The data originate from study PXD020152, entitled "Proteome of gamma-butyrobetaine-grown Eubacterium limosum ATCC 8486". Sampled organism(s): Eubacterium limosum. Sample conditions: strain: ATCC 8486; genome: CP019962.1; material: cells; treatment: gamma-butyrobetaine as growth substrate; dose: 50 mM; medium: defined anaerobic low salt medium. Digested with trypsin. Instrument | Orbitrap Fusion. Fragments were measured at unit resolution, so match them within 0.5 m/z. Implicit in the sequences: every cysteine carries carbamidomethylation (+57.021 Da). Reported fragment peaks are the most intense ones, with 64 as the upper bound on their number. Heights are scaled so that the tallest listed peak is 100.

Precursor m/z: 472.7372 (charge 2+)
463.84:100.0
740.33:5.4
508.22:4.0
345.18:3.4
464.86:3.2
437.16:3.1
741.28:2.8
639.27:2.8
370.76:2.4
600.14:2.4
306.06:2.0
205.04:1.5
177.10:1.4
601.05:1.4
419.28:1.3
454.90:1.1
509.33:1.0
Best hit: GFTMYGLR
Match probability: 99%
Modifications: none
Chemical formula: C43H65N11O11S
Monoisotopic mass: 943.4586 Da
Error: +1.3 ppm
Share of listed intensity explained: 93%
Measured neutral mass: 943.460 Da
Stretches of unproven order: G1-F2, G6-R8
Fragment assignments:
* 463.84 = parent-H2O 2+
* 740.33 = y6
* 508.22 = y4
* 345.18 = y3
* 437.16 = b4
* 741.28 = y6 isotope
* 370.76 = y6 2+
* 600.14 = b5
* 306.06 = b3
* 205.04 = b2
* 177.10 = a2
* 509.33 = y4 isotope